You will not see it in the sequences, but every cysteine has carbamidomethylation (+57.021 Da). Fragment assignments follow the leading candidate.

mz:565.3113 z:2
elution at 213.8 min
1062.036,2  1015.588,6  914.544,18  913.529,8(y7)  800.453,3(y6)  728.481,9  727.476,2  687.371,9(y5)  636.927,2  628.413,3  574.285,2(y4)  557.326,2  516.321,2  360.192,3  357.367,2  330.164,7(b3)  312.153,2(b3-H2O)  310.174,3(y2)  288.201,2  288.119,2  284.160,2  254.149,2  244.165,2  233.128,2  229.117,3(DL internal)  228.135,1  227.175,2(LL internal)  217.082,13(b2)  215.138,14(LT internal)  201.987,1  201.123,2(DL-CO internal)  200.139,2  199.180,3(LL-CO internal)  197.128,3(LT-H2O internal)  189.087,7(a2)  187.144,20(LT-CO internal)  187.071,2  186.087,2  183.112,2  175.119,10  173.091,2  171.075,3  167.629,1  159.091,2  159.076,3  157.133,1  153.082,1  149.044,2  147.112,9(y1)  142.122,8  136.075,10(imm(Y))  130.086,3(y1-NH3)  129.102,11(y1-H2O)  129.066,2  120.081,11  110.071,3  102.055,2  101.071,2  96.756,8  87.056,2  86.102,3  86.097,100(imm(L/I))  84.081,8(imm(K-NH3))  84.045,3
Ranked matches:
1. TDLLLTYYK [99%]
Formula: C54H84N10O16; Calculated monoisotopic mass: 1128.6067 Da; Intensity explained: 63%; Measured neutral mass: 1128.608 Da; Order taken from the database: T1-D2, T6-Y7

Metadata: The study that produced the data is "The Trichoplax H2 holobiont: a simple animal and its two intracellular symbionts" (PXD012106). The analysed material came from Trichoplax sp. H2. Recorded for this sample: material: whole animals. Protease: trypsin. Fragmentation was carried out by HCD, with Q Exactive as the instrument.